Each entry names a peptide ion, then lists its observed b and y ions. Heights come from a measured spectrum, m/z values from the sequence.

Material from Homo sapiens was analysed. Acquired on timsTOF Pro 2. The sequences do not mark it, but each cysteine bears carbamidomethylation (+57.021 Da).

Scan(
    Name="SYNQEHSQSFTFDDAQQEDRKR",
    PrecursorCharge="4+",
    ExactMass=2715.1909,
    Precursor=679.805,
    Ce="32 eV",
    productMz=[1233.555,1208.497,1061.428,1047.983,979.454,974.396,935.938,879.356,871.908,846.338,828.392,786.323,759.306,754.858,704.334,703.385,630.800,573.286,531.218,515.773,459.315,423.672,365.146,352.196],
    RelativeIntensity=[11,9,44,22,22,26,25,29,28,22,43,43,23,42,92,16,39,44,49,37,47,100,54,33],
    annotation=["y20(2+)","b10","b9","y17(2+)","y16(2+)","b8","y15(2+)","b15(2+)","y14(2+)","b7","y13(2+)","b13(2+)","b6","y12(2+)","y11(2+)","y5","y10(2+)","y9(2+)","b9(2+)","y8(2+)","y3","b7(2+)","b3","y5(2+)"]
)

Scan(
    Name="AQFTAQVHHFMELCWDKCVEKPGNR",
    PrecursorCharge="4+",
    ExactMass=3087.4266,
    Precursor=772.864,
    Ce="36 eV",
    productMz=[1202.595,1103.503,1087.568,1034.974,1020.501,1001.440,961.440,959.473,831.398,799.442,774.856,770.872,714.330,700.374,694.841,571.331,544.287,519.256,448.219,443.236,442.225,347.171,346.183],
    RelativeIntensity=[50,100,40,69,15,68,32,27,35,40,31,48,56,43,45,40,55,23,57,71,27,18,71],
    annotation=["y10","y17(2+)","y9","y16(2+)","b9","b16(2+)","y15(2+)","y8","y13(2+)","y7","y12(2+)","b13(2+)","b12(2+)","y6","y11(2+)","y5","y9(2+)","b5","b4","y4","b8(2+)","b3","y3"]
)

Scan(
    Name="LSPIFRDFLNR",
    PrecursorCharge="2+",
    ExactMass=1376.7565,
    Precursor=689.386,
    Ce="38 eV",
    productMz=[1203.652,1177.648,1089.609,976.525,829.457,714.430,664.341,549.314],
    RelativeIntensity=[8,69,65,38,32,100,58,50],
    annotation=["b10","y9","b9","b8","b7","b6","y5","y4"]
)